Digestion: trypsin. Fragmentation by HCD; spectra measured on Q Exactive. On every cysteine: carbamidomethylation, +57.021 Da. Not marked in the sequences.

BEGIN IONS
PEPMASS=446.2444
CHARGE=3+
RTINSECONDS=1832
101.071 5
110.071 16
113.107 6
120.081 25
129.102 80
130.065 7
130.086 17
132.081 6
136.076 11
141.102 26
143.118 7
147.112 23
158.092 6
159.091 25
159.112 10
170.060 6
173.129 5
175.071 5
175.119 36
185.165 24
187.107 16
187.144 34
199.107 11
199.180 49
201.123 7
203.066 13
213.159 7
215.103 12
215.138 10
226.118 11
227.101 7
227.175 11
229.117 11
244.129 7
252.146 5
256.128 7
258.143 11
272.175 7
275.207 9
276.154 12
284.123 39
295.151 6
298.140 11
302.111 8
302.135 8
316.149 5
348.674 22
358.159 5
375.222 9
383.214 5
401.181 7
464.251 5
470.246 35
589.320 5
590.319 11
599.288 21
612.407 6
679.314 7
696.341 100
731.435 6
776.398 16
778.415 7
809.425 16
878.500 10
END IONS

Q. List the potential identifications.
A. LLDSVLPESAHR (almost certain, 99%)

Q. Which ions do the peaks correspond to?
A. immonium H 110.071, y1-NH3 158.092, y1 175.119, a2 199.180, b2 227.175, int(DSV-H2O) 284.123, y2-NH3 295.151, int(LDS-H2O) 298.140, int(DSV) 302.135, int(LDS) 316.149, y6++ 348.674, y3 383.214, y4 470.246, y5 599.288, y6-NH3 679.314, y6 696.341, y7 809.425

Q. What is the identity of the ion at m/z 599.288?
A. The ion at m/z 599.288 is y5, corresponding to the last 5 residues (ESAHR), charge 1+.

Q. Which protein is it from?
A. BPI fold-containing family B member 1 (BPIFB1, Q8TDL5, Homo sapiens), residues 305 to 316.